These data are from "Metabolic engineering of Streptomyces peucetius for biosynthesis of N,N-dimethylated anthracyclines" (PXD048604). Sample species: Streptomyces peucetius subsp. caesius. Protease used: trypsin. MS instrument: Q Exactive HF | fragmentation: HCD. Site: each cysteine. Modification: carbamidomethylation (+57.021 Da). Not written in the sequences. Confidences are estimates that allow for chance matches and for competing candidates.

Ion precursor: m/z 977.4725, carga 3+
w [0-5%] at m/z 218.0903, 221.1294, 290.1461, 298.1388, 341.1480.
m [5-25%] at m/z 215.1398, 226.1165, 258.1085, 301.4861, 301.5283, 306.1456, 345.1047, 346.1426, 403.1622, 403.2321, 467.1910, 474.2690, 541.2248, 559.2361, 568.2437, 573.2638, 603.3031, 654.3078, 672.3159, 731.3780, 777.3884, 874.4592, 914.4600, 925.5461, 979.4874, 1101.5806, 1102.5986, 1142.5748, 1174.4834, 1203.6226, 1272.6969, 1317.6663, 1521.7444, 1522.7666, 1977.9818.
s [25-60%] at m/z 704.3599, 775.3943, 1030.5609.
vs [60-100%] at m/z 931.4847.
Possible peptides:
1) TIDNDISSTDVTFGFDTAVGVATEALDR | 99%
Bond coverage: 15 of 27
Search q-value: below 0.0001
Taxon: Streptomyces peucetius
Neutral mass: 2929.396 Da
Fragment annotation:
- 215.1398: b2+
- 290.1461: y2+
- 306.1456: TFG internal
- 345.1047: DND internal
- 403.2321: y3+
- 467.1910: FGFD internal
- 474.2690: y4+
- 541.2248: b5-H2O+
- 559.2361: b5+
- 603.3031: y5+
- 654.3078: b6-H2O+
- 672.3159: b6+
- 704.3599: y6+
- 775.3943: y7+
- 874.4592: y8+
- 914.4600: y9-NH3+
- 931.4847: y9+
- 1030.5609: y10+
- 1101.5806: y11+
- 1317.6663: y13+
- 1521.7444: y15+